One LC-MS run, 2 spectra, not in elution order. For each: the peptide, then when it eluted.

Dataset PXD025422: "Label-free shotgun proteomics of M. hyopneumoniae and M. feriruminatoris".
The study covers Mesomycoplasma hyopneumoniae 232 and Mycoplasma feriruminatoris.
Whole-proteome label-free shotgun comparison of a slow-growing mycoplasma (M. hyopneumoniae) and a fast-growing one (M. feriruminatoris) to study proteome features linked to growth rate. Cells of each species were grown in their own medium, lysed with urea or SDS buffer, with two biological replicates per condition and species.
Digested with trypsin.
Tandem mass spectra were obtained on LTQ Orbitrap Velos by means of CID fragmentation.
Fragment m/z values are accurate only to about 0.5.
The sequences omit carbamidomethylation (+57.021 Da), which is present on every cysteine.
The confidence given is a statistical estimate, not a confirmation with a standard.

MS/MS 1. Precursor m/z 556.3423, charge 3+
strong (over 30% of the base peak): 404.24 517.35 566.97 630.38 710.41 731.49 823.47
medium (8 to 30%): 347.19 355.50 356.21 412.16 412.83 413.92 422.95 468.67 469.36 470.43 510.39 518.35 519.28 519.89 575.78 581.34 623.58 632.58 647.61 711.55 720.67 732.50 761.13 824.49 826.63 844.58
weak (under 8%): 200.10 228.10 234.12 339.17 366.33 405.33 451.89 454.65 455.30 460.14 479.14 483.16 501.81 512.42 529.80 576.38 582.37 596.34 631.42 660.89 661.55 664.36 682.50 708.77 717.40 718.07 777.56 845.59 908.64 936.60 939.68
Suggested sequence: NLKPEQILTLLGLSK
Confidence: near certain
Annotation:
| m/z | ion |
|---|---|
| 234.12 | y2 |
| 347.19 | y3 |
| 404.24 | y4 |
| 517.35 | y5 |
| 630.38 | y6 |
| 731.49 | y7 |
| 366.33 | y7^2 |
| 844.58 | y8 |
| 422.95 | y8^2 |
| 720.67 | y13^2 |
| 228.10 | b2 |
| 356.21 | b3 |
| 710.41 | b6 |
| 823.47 | b7 |
| 412.16 | b7^2 |
| 936.60 | b8 |
| 468.67 | b8^2 |
| 519.28 | b9^2 |
| 575.78 | b10^2 |
| 632.58 | b11^2 |
| 660.89 | b12^2 |
| 717.40 | b13^2 |
| 761.13 | b14^2 |
| 939.68 | y9-H2O |
| 647.61 | y12-H2O^2 |
| 339.17 | b3-NH3 |
| 510.39 | b9-H2O^2 |
| 566.97 | b10-H2O^2 |
| 623.58 | b11-H2O^2 |
| 200.10 | a2 |
| 405.33 | y4 isotope |
| 518.35 | y5 isotope |
| 631.42 | y6 isotope |
| 711.55 | b6 isotope |
| 732.50 | y7 isotope |
| 824.49 | b7 isotope |
| 845.59 | y8 isotope |
Elution time: 104.8 minutes

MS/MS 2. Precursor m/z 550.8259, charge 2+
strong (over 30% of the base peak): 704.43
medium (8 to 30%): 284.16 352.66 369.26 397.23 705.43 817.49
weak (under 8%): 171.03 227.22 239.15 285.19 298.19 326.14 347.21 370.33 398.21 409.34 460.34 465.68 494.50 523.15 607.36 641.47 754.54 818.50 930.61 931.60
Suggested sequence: VALLPFIGDR
Confidence: near certain
Annotation:
| m/z | ion |
|---|---|
| 347.21 | y3 |
| 460.34 | y4 |
| 704.43 | y6 |
| 352.66 | y6^2 |
| 817.49 | y7 |
| 409.34 | y7^2 |
| 930.61 | y8 |
| 171.03 | b2 |
| 284.16 | b3 |
| 397.23 | b4 |
| 641.47 | b6 |
| 754.54 | b7 |
| 369.26 | a4 |
| 398.21 | b4 isotope |
| 705.43 | y6 isotope |
| 818.50 | y7 isotope |
| 931.60 | y8 isotope |
Elution time: 91.4 minutes